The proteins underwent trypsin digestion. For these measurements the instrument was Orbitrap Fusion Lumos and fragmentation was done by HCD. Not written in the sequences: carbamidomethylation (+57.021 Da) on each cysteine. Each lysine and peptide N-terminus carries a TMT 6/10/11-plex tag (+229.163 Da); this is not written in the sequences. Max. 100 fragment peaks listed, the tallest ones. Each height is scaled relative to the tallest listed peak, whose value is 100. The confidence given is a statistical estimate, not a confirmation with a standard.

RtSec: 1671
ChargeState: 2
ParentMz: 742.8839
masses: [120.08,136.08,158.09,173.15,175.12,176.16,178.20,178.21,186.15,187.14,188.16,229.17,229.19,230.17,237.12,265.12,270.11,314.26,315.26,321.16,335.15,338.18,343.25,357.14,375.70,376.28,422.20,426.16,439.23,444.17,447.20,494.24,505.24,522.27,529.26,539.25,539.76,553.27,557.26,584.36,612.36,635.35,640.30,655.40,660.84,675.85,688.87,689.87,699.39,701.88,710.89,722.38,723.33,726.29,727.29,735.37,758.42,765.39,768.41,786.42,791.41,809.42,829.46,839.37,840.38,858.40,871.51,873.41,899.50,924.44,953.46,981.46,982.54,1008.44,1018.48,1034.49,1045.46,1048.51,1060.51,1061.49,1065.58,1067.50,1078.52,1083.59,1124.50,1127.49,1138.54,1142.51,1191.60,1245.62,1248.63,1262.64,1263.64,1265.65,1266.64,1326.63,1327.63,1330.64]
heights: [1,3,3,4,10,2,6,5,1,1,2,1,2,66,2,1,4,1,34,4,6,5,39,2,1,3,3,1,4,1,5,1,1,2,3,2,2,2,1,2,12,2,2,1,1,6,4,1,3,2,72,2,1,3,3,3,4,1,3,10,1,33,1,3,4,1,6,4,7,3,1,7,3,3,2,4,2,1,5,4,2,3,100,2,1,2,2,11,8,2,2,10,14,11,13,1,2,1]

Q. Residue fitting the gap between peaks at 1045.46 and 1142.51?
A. The peaks are 97.05 apart, matching proline (P) with residue mass 97.05.

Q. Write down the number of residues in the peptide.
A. Length: 11 residues.

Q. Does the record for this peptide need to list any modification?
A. Yes. On the peptide: oxidation on M8.

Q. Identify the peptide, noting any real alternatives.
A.
  LPGDSSLM[Oxidation]TYR (near certain)

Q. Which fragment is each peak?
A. [(1078.52, "y10-CH4SO"), (710.89, "parent-CH4SO++"), (230.17, "intact tag"), (343.25, "b1"), (315.26, "a1"), (809.42, "y7-CH4SO"), (612.36, "b4"), (1142.51, "y10"), (175.12, "y1"), (786.42, "b6"), (981.46, "y9-CH4SO"), (899.50, "b7"), (871.51, "a7"), (338.18, "y2"), (873.41, "y7"), (758.42, "a6"), (439.23, "y3"), (321.16, "y2-NH3"), (270.11, "internal-PGD"), (982.54, "b8-CH4SO"), (768.41, "b6-H2O"), (924.44, "y8-CH4SO"), (136.08, "immonium Y"), (422.20, "y3-NH3"), (699.39, "b5"), (158.09, "y1-NH3"), (722.38, "y6-CH4SO"), (522.27, "y4-CH4SO"), (357.14, "internal-PGDS"), (1083.59, "b9-CH4SO"), (1045.46, "y9"), (635.35, "y5-CH4SO"), (584.36, "a4"), (1124.50, "y10-H2O"), (444.17, "internal-PGDSS"), (557.26, "internal-PGDSSL")]